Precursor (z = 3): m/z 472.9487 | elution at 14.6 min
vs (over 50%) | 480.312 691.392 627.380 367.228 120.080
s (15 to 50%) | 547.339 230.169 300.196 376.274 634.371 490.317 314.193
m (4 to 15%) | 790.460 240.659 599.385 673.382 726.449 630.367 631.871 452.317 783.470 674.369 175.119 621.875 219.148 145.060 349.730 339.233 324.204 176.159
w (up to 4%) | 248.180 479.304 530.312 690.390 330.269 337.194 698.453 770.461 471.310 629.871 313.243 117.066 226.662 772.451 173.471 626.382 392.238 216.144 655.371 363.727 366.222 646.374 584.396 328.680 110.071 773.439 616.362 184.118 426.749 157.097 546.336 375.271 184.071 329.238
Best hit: [TMT6plex]-HLFVGSGNK[TMT6plex]
Confidence: very high
Modifications: a TMT 6/10/11-plex tag on the N-terminus and a TMT 6/10/11-plex tag on K9
Formula: C59[13C]8H107N15[15N]2O16
Mass error: -3.4 ppm
Explained intensity: 82%
Cleavages seen: 8 of 8
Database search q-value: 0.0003
Source protein: Uncharacterized protein (CTHT_0060070, G0SEX8)
Species: Chaetomium thermophilum
Neutral mass: 1415.824 Da
Assigned peaks:
- b2, 480.31
- y5, 691.39
- b3, 627.38
- b1, 367.23
- imm. F, 120.08
- y3, 547.34
- tag ion, 230.17
- y1, 376.27
- y4, 634.37
- y2, 490.32
- b3++, 314.19
- y6, 790.46
- b2++, 240.66
- a3, 599.39
- y5-H2O, 673.38
- b4, 726.45
- a2, 452.32
- b5, 783.47
- y5-NH3, 674.37
- internal GS, 145.06
- a1, 339.23
- y3-NH3, 530.31
- y5-H2O++, 337.19
- a4, 698.45
- internal GS-CO, 117.07
- y6-H2O, 772.45
- b5++, 392.24
- b4++, 363.73
- imm. H, 110.07
- y6-NH3, 773.44
- y4-H2O, 616.36
- b1++, 184.12
- b6-H2O++, 426.75
- internal VG, 157.10

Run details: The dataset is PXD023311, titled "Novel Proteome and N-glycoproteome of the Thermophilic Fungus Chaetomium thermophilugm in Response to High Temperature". Sample from Thermochaetoides thermophila. Proteolytic enzyme: trypsin. The instrument was Q Exactive Plus, and the fragmentation method was HCD.